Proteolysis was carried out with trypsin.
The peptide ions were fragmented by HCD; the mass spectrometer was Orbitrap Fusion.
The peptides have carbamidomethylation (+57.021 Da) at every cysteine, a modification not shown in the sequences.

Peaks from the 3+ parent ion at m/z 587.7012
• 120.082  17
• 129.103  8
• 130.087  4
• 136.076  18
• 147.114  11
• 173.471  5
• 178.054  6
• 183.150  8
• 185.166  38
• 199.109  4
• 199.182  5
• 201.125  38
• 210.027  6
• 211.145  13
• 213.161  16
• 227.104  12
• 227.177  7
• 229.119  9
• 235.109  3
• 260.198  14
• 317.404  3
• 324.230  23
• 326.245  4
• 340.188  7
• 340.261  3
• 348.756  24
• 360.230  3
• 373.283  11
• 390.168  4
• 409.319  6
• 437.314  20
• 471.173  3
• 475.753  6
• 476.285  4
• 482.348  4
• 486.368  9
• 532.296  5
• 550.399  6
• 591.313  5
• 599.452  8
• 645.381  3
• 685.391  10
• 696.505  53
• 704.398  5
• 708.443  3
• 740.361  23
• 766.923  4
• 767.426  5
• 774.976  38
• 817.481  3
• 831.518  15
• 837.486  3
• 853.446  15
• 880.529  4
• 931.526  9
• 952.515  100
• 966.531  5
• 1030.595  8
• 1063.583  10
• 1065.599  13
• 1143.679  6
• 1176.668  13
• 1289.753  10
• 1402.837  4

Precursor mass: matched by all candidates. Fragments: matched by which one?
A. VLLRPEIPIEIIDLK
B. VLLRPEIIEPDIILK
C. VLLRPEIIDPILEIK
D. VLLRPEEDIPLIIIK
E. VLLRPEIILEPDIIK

Answer: D
b and y ions with a match: 8 for A, 10 for B, 8 for C, 16 for D and 9 for E.

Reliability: 0.99
Peaks accounted for: y1-H2O+ at 129.103; y1-NH3+ at 130.087; y1+ at 147.114; internal IP-CO at 183.150; a2+ at 185.166; internal PE-CO at 199.109; internal LL-CO at 199.182; internal DI-CO at 201.125; internal IP at 211.145; b2+ at 213.161; internal PE at 227.104; internal LL at 227.177; internal DI at 229.119; y2+ at 260.198; internal IPL at 324.230; b3+ at 326.245; internal LII at 340.261; y6++ at 348.756; y3+ at 373.283; internal IPLI at 437.314; internal PEED at 471.173; b4+ at 482.348; y4+ at 486.368; internal PLIII at 550.399; y5+ at 599.452; y6+ at 696.505; b6+ at 708.443; y13++ at 774.976; y14++ at 831.518; b7+ at 837.486; b8+ at 952.515; b9+ at 1065.599